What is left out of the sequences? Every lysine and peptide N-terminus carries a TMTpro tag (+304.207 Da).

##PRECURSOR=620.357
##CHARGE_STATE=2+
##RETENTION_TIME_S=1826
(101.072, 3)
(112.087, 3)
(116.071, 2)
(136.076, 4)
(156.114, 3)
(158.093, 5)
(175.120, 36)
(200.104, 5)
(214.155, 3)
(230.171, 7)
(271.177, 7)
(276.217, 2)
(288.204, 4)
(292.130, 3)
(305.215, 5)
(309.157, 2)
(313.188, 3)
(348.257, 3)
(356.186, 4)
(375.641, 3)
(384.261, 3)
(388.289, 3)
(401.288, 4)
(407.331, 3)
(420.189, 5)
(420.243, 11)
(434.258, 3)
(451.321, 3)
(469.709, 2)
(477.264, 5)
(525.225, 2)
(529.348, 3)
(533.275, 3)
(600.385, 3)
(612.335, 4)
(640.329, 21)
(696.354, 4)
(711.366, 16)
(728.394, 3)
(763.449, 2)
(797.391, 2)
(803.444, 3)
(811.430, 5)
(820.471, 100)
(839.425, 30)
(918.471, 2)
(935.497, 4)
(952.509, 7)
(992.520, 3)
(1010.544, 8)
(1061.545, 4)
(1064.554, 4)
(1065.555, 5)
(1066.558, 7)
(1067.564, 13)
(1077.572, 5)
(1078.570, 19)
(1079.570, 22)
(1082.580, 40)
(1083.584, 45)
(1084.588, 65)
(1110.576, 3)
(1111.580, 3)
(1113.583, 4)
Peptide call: DGYAQILR
Confidence in the match: confident, 99%
Molecular formula: C49[13C]7H91N13[15N]2O16; Theoretical neutral mass: 1238.6944 Da; Intensity explained: 49%; Bonds covered: 7 of 7; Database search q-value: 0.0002; From protein: Aconitate hydratase, mitochondrial (Aco2, Q99KI0); Residues: 430-437; Protein's organism: Mus musculus; Measured neutral mass: 1238.699 Da; Order taken from the database: none
Marked peaks:
  101.072 Imm-Q
  112.087 Imm-R-NH3
  136.076 Imm-Y
  158.093 y_1-NH3
  175.120 y_1
  200.104 int. AQ
  271.177 y_2-NH3
  288.204 y_2
  292.130 int. GYA
  305.215 tag ion
  313.188 int. AQI
  384.261 y_3-NH3
  401.288 y_3
  420.189 int. GYAQ
  420.243 b_1
  477.264 b_2
  529.348 y_4
  600.385 y_5
  612.335 a_3
  640.329 b_3
  711.366 b_4
  763.449 y_6
  803.444 y_7-NH3
  811.430 a_5
  820.471 y_7
  839.425 b_5
  952.509 b_6

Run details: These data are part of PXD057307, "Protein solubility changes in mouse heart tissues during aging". Sampled organism(s): Mus musculus. Experimental condition: material: heart tissue; fraction: 31. Digest: trypsin. Spectra were acquired by HCD fragmentation; the instrument was Q Exactive HF.